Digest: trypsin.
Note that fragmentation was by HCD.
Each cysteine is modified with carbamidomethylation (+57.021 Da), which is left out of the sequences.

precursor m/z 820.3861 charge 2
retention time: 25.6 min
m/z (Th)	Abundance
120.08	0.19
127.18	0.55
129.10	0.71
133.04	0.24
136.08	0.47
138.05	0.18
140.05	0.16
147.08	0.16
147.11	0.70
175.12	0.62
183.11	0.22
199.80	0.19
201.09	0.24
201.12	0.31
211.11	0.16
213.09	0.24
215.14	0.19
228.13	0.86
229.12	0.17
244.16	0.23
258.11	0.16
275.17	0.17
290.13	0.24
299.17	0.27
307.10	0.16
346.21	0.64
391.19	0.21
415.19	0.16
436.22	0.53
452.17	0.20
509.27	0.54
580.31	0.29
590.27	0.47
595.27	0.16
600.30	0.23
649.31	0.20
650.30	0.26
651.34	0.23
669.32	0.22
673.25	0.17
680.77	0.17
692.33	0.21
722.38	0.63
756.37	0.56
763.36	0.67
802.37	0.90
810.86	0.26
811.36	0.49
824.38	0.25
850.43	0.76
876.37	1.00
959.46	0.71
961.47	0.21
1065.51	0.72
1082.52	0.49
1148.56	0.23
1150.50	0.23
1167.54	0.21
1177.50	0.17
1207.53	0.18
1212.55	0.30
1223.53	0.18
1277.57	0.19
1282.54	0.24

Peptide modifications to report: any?
Yes, it is modified: oxidation on M5.

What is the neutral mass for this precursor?
1638.758 Da [(m/z − 1.00728) × 2].

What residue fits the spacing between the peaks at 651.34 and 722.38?
Observed 71.04, residue mass 71.04, matched to alanine (A).

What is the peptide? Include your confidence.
{"LNAEM[Oxidation]SQQAAAYAQK": "90%"}

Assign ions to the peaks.
129.10 y1-18, 136.08 Imm-Y, 147.11 y1, 211.11 b2-17, 228.13 b2, 275.17 y2, 299.17 b3, 346.21 y3, 415.19 int(SQQA), 509.27 y4, 580.31 y5, 651.34 y6, 722.38 y7, 850.43 y8, 961.47 y9-17, 1148.56 y11-64, 1212.55 y11

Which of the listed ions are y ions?
y1, y2, y3, y4, y5, y6, y7, y8 and y11.

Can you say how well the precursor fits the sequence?
Calc. m/z 820.3909, error -5.8 ppm.

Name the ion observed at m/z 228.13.
The m/z 228.13 peak is b2, meaning the first 2 residues (LN), charge 1+.